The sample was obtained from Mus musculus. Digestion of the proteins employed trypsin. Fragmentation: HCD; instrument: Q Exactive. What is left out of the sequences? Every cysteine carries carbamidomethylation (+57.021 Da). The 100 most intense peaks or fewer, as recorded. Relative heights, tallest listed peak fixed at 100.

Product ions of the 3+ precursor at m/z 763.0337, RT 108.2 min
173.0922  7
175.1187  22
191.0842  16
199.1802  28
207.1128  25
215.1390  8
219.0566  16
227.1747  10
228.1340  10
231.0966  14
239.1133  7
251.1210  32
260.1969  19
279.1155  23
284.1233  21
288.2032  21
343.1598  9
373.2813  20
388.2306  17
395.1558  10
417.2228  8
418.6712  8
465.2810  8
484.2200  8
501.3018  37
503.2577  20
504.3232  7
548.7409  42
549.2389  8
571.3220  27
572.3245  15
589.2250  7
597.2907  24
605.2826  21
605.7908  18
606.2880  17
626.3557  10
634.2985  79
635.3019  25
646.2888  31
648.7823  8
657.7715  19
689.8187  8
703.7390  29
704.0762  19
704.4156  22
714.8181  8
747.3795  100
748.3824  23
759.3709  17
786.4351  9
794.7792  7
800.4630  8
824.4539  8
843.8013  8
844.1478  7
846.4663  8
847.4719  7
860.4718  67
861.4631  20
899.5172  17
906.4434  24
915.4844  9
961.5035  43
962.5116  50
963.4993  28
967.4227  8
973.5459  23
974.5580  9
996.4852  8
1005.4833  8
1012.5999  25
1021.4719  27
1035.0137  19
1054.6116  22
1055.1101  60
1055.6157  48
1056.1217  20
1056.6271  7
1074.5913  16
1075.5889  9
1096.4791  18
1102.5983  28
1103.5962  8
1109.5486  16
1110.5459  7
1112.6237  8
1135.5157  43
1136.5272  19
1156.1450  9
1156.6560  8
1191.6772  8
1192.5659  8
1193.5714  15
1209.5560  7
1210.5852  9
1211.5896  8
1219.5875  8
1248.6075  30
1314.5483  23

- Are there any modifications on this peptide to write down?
  No, there is none to report.

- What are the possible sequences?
  SMPETHCQTLELLLMDNVR
Confidence: 99%

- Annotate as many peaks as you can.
  175.1187 is y1; 191.0842 is a2; 388.2306 is y3; 503.2577 is y4; 634.2985 is y5; 635.3019 is y5 isotope; 657.7715 is b11++; 747.3795 is y6; 748.3824 is y6 isotope; 860.4718 is y7; 973.5459 is y8; 974.5580 is y8 isotope; 1035.0137 is y17++; 1102.5983 is y9; 1103.5962 is y9 isotope; 1314.5483 is b11